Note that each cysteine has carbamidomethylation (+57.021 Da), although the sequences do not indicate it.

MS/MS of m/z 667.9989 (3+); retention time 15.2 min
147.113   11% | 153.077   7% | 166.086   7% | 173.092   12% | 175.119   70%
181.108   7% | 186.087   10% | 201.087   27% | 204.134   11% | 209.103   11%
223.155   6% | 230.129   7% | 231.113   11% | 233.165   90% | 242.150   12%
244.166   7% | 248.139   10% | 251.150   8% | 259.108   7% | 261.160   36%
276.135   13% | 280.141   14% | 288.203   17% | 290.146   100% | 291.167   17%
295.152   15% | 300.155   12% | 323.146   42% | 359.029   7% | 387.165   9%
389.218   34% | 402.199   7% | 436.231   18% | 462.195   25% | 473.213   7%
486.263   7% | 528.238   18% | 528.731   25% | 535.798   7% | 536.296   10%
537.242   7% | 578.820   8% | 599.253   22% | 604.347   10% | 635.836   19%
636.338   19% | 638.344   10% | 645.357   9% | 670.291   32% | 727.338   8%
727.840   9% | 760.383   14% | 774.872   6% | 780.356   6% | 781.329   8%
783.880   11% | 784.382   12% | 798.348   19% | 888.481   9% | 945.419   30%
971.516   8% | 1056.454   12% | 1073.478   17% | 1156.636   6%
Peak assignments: {"147.113": "y1", "204.134": "y2", "291.167": "y3", "727.338": "y14++", "783.880": "y15++", "186.087": "b2", "323.146": "b3", "436.231": "b4", "402.199": "y4-NH3", "774.872": "y15-H2O++", "295.152": "a3", "727.840": "y14++ M+1", "784.382": "y15++ M+1"}
Best hit: [Carbamyl]-AAHLLGGETDHSHTLQSGK (confidence 35%) or another sequence or form (confidence 65%)
Observed mass: 2000.975 Da

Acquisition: Peptides were produced with trypsin as the protease. For these measurements the instrument was Q Exactive and fragmentation was done by HCD.